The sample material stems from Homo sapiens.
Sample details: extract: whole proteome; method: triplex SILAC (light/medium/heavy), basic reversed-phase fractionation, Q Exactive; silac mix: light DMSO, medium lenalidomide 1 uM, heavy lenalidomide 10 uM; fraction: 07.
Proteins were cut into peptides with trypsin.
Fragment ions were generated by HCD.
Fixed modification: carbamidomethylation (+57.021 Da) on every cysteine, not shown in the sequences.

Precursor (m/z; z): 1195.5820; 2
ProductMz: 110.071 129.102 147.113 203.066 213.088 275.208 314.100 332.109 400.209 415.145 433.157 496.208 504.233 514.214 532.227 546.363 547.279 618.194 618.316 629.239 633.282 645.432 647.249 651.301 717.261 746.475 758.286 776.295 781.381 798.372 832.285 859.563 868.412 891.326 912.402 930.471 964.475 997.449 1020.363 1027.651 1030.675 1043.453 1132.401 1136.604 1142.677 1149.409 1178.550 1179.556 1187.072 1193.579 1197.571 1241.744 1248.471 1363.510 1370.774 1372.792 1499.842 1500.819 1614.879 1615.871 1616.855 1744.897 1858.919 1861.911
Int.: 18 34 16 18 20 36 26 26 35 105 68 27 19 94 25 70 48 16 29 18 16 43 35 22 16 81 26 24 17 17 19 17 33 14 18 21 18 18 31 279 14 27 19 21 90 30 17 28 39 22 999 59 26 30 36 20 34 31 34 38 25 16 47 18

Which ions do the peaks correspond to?
* 147.113 = y1
* 275.208 = y2
* 546.363 = y5
* 645.432 = y6
* 746.475 = y7
* 859.563 = y8
* 1027.651 = y10
* 1142.677 = y11
* 1241.744 = y12
* 1370.774 = y13
* 1499.842 = y14
* 1614.879 = y15
* 1858.919 = y17
* 203.066 = b2
* 332.109 = b3
* 433.157 = b4
* 532.227 = b5
* 647.249 = b6
* 776.295 = b7
* 891.326 = b8
* 1020.363 = b9
* 1149.409 = b10
* 1248.471 = b11
* 1363.510 = b12
* 129.102 = y1-H2O
* 314.100 = b3-H2O
* 415.145 = b4-H2O
* 514.214 = b5-H2O
* 629.239 = b6-H2O
* 758.286 = b7-H2O
* 504.233 = a5
* 1187.072 = prec-NH3^2+
* 213.088 = internal DP
* 1615.871 = y15 isotope

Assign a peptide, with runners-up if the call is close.
DSETVDEDEEVDPALTVGTIKK
Probability correct: 99%

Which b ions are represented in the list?
b2, b3, b4, b5, b6, b7, b8, b9, b10, b11 and b12.

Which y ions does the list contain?
y1, y2, y5, y6, y7, y8, y10, y11, y12, y13, y14, y15 and y17.

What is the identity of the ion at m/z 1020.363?
The ion observed at m/z 1020.363 is b9. It represents the first 9 residues (DSETVDEDE), charge 1+.

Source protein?
Protein RRP5 homolog (PDCD11, Q14690), residues 1009 to 1030.